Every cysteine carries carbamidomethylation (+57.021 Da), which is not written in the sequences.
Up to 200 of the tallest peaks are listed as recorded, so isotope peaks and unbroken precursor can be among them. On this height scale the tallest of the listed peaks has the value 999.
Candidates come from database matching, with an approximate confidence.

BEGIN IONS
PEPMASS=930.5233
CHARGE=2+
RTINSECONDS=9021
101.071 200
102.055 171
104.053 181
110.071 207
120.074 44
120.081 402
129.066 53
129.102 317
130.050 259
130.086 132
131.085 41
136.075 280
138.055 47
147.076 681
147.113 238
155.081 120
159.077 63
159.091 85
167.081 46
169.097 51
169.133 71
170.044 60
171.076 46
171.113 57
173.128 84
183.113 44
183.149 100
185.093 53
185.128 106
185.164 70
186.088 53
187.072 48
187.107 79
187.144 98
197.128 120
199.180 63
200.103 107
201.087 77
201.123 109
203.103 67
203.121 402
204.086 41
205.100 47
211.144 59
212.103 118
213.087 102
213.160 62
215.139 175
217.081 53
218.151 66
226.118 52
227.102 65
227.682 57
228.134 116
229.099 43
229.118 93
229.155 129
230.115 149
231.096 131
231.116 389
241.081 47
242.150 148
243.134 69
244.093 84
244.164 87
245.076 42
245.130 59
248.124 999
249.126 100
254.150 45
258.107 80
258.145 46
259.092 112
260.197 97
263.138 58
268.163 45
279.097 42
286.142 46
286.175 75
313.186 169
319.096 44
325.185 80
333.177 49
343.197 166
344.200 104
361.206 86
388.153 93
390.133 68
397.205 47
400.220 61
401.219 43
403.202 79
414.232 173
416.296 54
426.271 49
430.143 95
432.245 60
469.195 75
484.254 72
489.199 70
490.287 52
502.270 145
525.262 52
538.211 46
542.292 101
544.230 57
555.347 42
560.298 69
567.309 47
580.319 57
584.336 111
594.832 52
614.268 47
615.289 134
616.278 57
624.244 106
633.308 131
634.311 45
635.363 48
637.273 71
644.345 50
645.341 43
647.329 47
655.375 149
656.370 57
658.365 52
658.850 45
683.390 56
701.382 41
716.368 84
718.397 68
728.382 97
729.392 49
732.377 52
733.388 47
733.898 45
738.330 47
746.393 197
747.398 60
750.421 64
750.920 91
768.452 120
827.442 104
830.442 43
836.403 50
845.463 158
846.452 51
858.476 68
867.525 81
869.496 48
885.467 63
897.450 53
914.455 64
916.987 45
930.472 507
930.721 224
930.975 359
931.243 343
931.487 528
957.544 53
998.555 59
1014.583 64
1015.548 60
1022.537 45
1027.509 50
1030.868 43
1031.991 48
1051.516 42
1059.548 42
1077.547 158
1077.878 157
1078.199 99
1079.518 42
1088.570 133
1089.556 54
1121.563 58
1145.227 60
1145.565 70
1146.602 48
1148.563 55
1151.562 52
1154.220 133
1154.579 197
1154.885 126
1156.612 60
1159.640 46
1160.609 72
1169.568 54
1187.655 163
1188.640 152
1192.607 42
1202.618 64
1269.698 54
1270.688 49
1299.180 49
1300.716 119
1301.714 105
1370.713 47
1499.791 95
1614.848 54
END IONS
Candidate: MVIGTMLVKDVIQALTQ
P(correct): 0.99
Mods: none
Error: +3.2 ppm
Bonds covered: 13 of 16
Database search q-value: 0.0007
Protein: AP-3 complex subunit beta-2 (AP3B2, Q13367)
Neutral mass: 1859.032 Da
Order not shown by the fragments: M1-V2, I3-G4, K9-D10
Annotation: 248.124 y2 | 147.076 y1 | 203.121 a2 | 231.116 b2 | 130.050 y1-NH3 | 101.071 Q immonium | 746.393 b7 | 104.053 M immonium | 215.139 LT internal | 414.232 y4-H2O | 313.186 IQA internal | 343.197 y3-H2O | 1187.655 b11 | 845.463 b8 | 230.115 y2-H2O | 655.375 y6-H2O | 242.150 IQ internal | 502.270 b5 | 615.289 b6-H2O | 1088.570 b10 | 231.096 y2-NH3 | 633.308 b6 | 197.128 LT-H2O internal | 1300.716 b12 | 200.103 QA internal | 185.128 AL internal | 1301.714 b12 isotope | 344.200 MLV internal | 827.442 b8-H2O | 542.292 y5-H2O | 249.126 y2 isotope | 187.144 LT-CO internal | 728.382 b7-H2O | 1499.791 y14-NH3 | 750.920 b14 2+ isotope | 361.206 y3 | 403.202 IGTM internal | 286.175 ALT internal | 484.254 b5-H2O | 185.164 VI-CO internal | 560.298 y5 | 718.397 a7 | 750.421 b14 2+ | 159.077 GT internal | 213.160 VI internal | 432.245 y4 | 747.398 b7 isotope | 998.555 y9-NH3 | 245.130 ML internal | 656.370 y6-NH3 | 171.113 IG internal | 129.066 y1-H2O | 426.271 IQAL internal | 634.311 b6 isotope | 268.163 ALT-H2O internal | 401.219 b4

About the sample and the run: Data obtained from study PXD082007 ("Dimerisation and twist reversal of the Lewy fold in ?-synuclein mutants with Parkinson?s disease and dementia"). Species sampled: Homo sapiens. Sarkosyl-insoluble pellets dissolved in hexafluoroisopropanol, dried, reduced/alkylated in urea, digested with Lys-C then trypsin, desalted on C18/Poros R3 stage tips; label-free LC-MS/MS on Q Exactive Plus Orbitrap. Conditions of this sample: material: brain; extract: sarkosyl-insoluble fraction; method: label-free LC-MS/MS, Q Exactive Plus. Digestion: trypsin. Fragmented by HCD.